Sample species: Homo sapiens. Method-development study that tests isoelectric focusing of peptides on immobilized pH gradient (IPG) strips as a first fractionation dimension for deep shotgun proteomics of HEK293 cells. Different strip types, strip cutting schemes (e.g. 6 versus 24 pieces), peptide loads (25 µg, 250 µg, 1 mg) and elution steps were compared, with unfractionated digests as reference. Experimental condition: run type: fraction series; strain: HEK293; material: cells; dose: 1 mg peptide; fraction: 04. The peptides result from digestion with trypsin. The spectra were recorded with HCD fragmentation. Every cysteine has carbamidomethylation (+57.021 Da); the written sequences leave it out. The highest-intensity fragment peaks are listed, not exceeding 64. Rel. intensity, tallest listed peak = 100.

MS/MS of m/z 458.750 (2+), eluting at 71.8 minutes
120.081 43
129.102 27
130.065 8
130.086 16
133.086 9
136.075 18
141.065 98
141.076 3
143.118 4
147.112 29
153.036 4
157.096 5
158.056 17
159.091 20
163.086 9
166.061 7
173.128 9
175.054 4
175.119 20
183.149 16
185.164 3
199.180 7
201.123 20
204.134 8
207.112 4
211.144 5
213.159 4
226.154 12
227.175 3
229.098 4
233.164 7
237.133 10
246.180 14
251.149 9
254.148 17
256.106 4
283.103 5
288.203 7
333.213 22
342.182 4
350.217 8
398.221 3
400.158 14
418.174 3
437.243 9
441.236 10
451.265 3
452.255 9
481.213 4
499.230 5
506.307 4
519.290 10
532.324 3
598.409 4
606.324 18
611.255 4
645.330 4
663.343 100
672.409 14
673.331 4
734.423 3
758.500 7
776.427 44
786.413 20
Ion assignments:
  129.102 y1-18
  130.086 y1-17
  141.065 b1
  147.112 y1
  159.091 immonium W
  226.154 a2
  246.180 y2
  254.148 b2
  333.213 y3
  418.174 internal GSWS
  519.290 y4
  606.324 y5
  645.330 y6-18
  663.343 y6
  776.427 y7
First choice: (carb)-PLGSWSVK
Reliability: good
Modified residues: carbamylation on the N-terminus
Calculated monoisotopic mass: 915.4814 Da
Matched intensity: 51%
Protein match: Nucleolar protein 11 (NOL11, Q9H8H0)
Species: Homo sapiens